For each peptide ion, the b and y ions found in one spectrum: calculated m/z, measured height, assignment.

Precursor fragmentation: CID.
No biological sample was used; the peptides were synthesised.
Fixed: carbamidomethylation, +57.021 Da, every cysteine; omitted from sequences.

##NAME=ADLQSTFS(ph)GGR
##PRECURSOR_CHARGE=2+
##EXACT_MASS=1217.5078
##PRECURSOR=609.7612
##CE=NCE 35
m/z|intensité|attribution
175.119|2|y1
187.071|2|b2
232.140|3|y2
289.162|15|y3
300.155|17|b3
352.642|1|y6++
428.214|34|b4
456.160|25|y4
460.187|16|y8++
515.246|35|b5
516.729|59|y9++
574.243|13|y10++
603.229|7|y5
616.294|3|b6
704.276|31|y6
763.362|7|b7
791.308|100|y7
919.367|4|y8
930.360|3|b8
1032.451|1|y9
1044.403|3|b10
END

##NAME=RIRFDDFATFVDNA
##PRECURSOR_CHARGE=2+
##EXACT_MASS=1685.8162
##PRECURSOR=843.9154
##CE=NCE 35
m/z|intensité|attribution
426.294|2|b3
475.746|2|b7++
511.264|2|b8++
561.788|2|b9++
565.262|3|y5
573.362|2|b4
635.322|8|b10++
666.309|3|y6
684.857|9|b11++
688.389|23|b5
709.323|1|y12++
737.346|5|y7
742.370|100|b12++
765.865|2|y13++
799.392|65|b13++
803.416|27|b6
884.415|7|y8
950.484|2|b7
999.442|3|y9
1021.521|2|b8
1114.469|1|y10
END

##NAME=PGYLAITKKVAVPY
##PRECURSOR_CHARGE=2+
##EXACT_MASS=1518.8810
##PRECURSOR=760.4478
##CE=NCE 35
m/z|intensité|attribution
279.134|40|y2
318.145|2|b3
378.202|3|y3
422.750|7|b8++
431.229|3|b4
502.266|5|b5
536.332|2|b10++
571.850|3|b11++
601.879|1|y11++
615.350|5|b6
621.384|29|b12++
669.911|10|b13++
676.403|7|y6
716.398|3|b7
804.498|2|y7
844.493|3|b8
905.545|7|y8
972.588|3|b9
1018.630|5|y9
1071.656|6|b10
1142.693|8|b11
1241.762|100|b12
END